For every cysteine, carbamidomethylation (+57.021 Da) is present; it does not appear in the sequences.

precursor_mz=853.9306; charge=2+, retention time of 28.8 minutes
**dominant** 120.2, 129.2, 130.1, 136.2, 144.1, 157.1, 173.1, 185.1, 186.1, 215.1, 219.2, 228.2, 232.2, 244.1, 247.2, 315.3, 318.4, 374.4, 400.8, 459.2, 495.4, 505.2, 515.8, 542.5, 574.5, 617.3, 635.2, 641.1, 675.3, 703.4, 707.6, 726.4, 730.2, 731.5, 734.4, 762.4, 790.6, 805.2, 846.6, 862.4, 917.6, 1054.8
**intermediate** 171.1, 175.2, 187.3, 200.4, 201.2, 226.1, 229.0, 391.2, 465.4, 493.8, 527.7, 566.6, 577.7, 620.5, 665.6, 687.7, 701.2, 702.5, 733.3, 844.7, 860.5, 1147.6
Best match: VFAYATHPVFSGDAPK (0.99)
Molecular formula: C81H115N19O22
Monoisotopic mass: 1705.8464 Da
Error: +0.1 ppm
Explained intensity: 29%
Protein match: Ribose-phosphate pyrophosphokinase (prs, P57266)
Protein positions: 244-259
Neutral mass: 1705.847 Da
Assignments:
- imm(F), 120.2
- y1-H2O, 129.2
- imm(Y), 136.2
- a2, 219.2
- y2, 244.1
- b2, 247.2
- y3, 315.3
- b3, 318.4
- y6, 574.5
- y7-H2O, 703.4
- b7, 790.6
- y9, 917.6
- y10, 1054.8

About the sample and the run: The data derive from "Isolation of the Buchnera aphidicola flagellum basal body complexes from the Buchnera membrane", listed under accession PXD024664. The biological material was derived from Buchnera aphidicola str. APS (Acyrthosiphon pisum). Sample conditions: strain: APS (symbiont of Acyrthosiphon pisum); material: Buchnera cells isolated from pea aphids; host: Acyrthosiphon pisum line LSR1, 4th instar. Enzyme: trypsin. The spectra were recorded on Orbitrap Fusion. Fragment tolerance: 0.5 m/z.